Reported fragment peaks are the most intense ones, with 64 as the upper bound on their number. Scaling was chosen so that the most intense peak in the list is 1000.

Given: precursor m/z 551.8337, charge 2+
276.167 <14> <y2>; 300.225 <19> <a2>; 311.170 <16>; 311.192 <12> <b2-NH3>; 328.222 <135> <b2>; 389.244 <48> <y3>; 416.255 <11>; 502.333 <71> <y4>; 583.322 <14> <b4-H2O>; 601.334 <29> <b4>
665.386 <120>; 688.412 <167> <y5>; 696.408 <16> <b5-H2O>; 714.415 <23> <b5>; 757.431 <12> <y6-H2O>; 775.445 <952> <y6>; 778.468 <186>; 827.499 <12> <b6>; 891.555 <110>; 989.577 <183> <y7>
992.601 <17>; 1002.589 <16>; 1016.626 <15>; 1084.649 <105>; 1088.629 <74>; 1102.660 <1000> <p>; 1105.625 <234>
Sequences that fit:
- LK(hib)SWILTR (fairly high, 90%)
Modified residues: hydroxyisobutyrylation on K2; Monoisotopic mass: 1101.6546 Da; Error: -1.6 ppm; Source protein: Lysophospholipase-like protein 1 (Lyplal1, Q3UFF7); Residues: 222-229; Organism: Mus musculus; Observed mass: 1101.653 Da; Order taken from the database: T7-R8

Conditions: Sample organism: Mus musculus. Recorded for this sample: material: kidney. Proteins were cut into peptides with trypsin. The instrument was timsTOF Pro. Multiply charged fragments may be listed at their singly charged m/z, since the data were charge-deconvoluted.